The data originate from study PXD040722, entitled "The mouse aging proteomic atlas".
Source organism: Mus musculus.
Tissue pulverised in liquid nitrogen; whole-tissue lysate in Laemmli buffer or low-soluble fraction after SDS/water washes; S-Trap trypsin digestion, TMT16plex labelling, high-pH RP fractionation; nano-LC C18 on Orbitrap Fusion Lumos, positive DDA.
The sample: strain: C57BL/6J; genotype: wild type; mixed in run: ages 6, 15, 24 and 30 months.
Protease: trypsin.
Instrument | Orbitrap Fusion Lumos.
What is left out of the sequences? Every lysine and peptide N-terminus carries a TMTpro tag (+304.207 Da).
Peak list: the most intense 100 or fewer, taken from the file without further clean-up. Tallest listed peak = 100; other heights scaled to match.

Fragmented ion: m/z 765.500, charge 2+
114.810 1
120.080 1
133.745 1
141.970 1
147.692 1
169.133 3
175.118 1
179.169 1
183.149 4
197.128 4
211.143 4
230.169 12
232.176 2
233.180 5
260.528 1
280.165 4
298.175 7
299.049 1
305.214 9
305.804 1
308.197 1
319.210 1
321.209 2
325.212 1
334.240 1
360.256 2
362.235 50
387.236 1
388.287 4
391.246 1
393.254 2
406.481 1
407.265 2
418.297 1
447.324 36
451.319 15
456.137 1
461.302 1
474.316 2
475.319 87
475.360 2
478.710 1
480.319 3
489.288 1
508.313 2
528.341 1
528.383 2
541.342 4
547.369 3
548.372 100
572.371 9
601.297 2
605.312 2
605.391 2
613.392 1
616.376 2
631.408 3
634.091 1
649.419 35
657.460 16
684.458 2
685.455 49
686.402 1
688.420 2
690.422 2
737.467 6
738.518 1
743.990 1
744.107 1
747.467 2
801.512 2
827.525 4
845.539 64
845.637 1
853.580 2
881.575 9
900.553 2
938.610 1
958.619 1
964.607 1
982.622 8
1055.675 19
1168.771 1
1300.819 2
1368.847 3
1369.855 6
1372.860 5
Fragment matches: internal PV-CO = 169.133; internal IP-CO = 183.149; internal PV = 197.128; internal IP = 211.143; internal PVT-H2O = 280.165; internal PVT = 298.175; whole tag = 305.214; internal PIP = 308.197; a_1 = 334.240; b_1 = 362.235; internal PIPV = 407.265; a_2 = 447.324; y_1 = 451.319; b_2 = 475.319; internal PIPVT = 508.313; y_7^2+ = 528.341; y_2 = 548.372; b_3 = 572.371; y_3-H2O = 631.408; y_3 = 649.419; a_4 = 657.460; b_4 = 685.455; y_5-H2O = 827.525; y_5 = 845.539; a_6 = 853.580; b_6 = 881.575; y_6 = 958.619; b_7-H2O = 964.607; b_7 = 982.622; y_7 = 1055.675
Peptide candidates: {"GIPIPVTPK": 0.99}
PTMs: only the fixed ones; Formula: C60[13C]14H126N12[15N]4O17; Monoisotopic mass: 1528.9838 Da; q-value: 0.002; Protein: Argininosuccinate synthase (Ass1, P16460); Position in protein: 168-176; Protein's organism: Mus musculus; Precursor neutral mass: 1528.985 Da; Specificity: one end was not made by the enzyme; Order not fixed by the main ion series: P5-V6